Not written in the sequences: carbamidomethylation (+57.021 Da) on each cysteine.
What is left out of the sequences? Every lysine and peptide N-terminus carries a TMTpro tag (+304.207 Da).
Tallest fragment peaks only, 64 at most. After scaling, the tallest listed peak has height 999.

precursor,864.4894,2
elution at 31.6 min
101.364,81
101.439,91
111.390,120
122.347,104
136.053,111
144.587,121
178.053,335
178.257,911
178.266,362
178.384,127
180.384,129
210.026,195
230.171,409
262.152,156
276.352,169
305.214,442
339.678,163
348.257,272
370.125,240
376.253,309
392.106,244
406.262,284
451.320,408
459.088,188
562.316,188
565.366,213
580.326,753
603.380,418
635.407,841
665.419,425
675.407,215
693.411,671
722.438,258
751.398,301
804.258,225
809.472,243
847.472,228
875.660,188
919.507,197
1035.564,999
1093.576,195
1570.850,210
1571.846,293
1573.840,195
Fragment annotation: cleaved tag 305.214; b1 406.262; y1 451.320; b3-H2O 562.316; b3 580.326; y3 635.407; a4 665.419; b4-H2O 675.407; b4 693.411; y4 722.438; y5 809.472; b6 919.507; y7 1035.564; b8 1093.576
Shortlist:
1. TSSLPESSPSK (prob. 99%)
Mods: only the fixed ones; Backbone bonds with an ion: 7 of 10; Protein: LIM domain and actin-binding protein 1 (Lima1, Q9ERG0); Organism: Mus musculus; Precursor neutral mass: 1726.964 Da; Order taken from the database: P5-E6, P9-S10

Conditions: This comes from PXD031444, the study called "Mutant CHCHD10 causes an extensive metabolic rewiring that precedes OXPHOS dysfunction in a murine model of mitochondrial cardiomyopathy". The sample under study is from Mus musculus. The protein sample was treated with trypsin for digestion. For these measurements the instrument was Orbitrap Fusion Lumos and fragmentation was done by HCD.